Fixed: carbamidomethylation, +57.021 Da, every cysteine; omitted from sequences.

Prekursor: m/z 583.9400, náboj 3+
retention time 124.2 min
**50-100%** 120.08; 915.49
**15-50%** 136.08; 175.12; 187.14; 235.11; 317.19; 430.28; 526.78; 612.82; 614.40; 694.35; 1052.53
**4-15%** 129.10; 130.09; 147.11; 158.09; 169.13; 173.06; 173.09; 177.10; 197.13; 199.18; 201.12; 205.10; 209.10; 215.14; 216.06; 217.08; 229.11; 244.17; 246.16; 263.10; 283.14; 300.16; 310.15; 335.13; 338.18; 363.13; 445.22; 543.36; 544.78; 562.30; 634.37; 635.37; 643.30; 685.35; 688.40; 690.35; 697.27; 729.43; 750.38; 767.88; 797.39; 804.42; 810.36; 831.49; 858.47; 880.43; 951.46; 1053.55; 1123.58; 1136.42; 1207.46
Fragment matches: 120.08: imm. F; 136.08: imm. Y; 158.09: y1-NH3; 173.09: internal-TA; 175.12: y1; 209.10: internal-AH; 216.06: b2; 235.11: internal-DF-CO; 246.16: y2; 263.10: internal-DF; 300.16: y3-NH3; 310.15: internal-TAH; 317.19: y3; 335.13: a3; 363.13: b3; 430.28: y4; 526.78: y10(2+); 543.36: y5; 562.30: y11(2+); 612.82: y12(2+); 614.40: y6; 685.35: y13-H2O(2+); 694.35: y13(2+); 729.43: y7; 767.88: y14(2+); 858.47: y8; 915.49: y9; 1123.58: y11; 1136.42: b10; 1207.46: b11
Top hit: [Carbamyl]-GDFYTAHGEDALLAAR
Confidence in the match: very high, 99%
Modified residues: carbamylation on the N-terminus | Molecular formula: C76H112N22O26 | Calculated monoisotopic mass: 1748.8118 Da | Mass error: -7.8 ppm | Matched intensity: 65% | Protein: DNA mismatch repair protein Msh2 (MSH2, P43246) | Protein positions: 40-55 | Organism: Homo sapiens | Order taken from the database: G1-D2

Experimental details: The analysed material came from Homo sapiens. Experimental condition: run type: fraction series; strain: HEK293; material: cells; dose: 250 µg peptide; fraction: 02. The protease here was trypsin. These are HCD spectra.